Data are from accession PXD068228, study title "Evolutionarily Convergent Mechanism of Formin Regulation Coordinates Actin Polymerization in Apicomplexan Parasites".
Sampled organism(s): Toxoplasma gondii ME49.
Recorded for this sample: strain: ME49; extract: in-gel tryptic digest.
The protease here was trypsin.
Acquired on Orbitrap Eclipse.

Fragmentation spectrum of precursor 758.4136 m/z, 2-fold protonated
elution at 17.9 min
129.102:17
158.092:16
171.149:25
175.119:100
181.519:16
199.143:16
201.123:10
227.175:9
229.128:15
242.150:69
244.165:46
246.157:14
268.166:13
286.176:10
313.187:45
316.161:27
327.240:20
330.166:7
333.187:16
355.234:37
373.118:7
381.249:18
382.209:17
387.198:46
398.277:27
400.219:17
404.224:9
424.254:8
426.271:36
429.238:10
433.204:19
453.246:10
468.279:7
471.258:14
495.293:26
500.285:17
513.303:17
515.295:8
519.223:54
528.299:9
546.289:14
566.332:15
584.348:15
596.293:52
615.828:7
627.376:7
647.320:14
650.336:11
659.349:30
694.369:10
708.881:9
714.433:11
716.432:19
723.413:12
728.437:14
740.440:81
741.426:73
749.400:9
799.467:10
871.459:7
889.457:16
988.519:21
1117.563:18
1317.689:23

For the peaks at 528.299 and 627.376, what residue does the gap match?
Here the gap is 99.077, a match for valine (V) with its residue mass of 99.068.

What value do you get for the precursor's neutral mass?
1514.813 Da, from (m/z − 1.00728) × 2.

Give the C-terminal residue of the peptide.
The residue is lysine (K).

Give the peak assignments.
519.223 = y4, 647.320 = y5 +K, 889.457 = y7 +NK, 988.519 = y8 +V, 1117.563 = y9 +E, 615.828 = y10^2+ +L, 1317.689 = y11 +S, 659.349 = y11^2+, 708.881 = y12^2+ +V, 199.143 = b2 +VV, 286.176 = b3 +S, 528.299 = b5 +LE, 627.376 = b6 +V, 741.426 = b7 +N, 129.102 = y1-18, 871.459 = y7-18, 650.336 = y11-18^2+, 268.166 = b3-18, 381.249 = b4-18, 723.413 = b7-18, 171.149 = a2, 749.400 = p-18^2+, 330.166 = internal SLE, 373.118 = internal PC[+57.0215]D, 429.238 = internal VSLE, 471.258 = internal EVNK

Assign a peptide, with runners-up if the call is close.
VVSLEVNKKPC[+57.0215]DK - 99%

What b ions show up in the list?
b2, b3, b5, b6 and b7.